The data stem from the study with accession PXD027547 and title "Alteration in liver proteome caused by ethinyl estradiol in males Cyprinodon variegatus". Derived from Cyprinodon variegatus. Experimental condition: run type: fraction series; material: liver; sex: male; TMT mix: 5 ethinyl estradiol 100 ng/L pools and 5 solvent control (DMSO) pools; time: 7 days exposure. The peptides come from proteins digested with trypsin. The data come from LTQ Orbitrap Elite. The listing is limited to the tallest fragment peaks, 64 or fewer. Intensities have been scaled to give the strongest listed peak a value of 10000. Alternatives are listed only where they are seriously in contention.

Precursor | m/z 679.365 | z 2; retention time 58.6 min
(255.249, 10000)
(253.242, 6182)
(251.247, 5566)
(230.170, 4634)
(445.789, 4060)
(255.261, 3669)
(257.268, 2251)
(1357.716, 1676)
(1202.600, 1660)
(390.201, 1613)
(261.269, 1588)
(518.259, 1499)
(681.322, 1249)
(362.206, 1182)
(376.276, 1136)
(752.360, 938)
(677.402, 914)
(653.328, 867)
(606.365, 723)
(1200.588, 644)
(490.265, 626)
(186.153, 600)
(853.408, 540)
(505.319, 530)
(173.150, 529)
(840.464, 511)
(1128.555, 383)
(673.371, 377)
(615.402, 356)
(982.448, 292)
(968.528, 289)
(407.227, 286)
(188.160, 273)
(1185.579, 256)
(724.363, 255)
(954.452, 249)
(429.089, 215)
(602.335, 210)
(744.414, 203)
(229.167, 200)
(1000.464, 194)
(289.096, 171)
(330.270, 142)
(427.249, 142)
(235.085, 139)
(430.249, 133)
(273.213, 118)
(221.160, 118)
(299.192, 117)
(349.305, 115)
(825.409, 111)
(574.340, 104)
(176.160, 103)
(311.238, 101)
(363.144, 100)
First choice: [TMT6plex]-C[Carbamidomethyl]QYATEK[TMT6plex]
Assignment confidence: 99%
Next best: none in contention
Modifications: a TMT 6/10/11-plex tag on the N-terminus, carbamidomethylation on C1 and a TMT 6/10/11-plex tag on K7; Formula: C53[13C]8H98N12[15N]2O18S; Neutral mass: 1356.715 Da; Residues whose order the peaks leave open: none
Fragment annotation: 230.170 -> tag ion, 362.206 -> a1, 376.276 -> y1, 390.201 -> b1, 490.265 -> a2, 505.319 -> y2, 518.259 -> b2, 606.365 -> y3, 653.328 -> a3, 677.402 -> y4, 681.322 -> b3, 724.363 -> a4, 752.360 -> b4, 825.409 -> a5, 840.464 -> y5, 853.408 -> b5, 954.452 -> a6, 968.528 -> y6, 982.448 -> b6, 1357.716 -> parent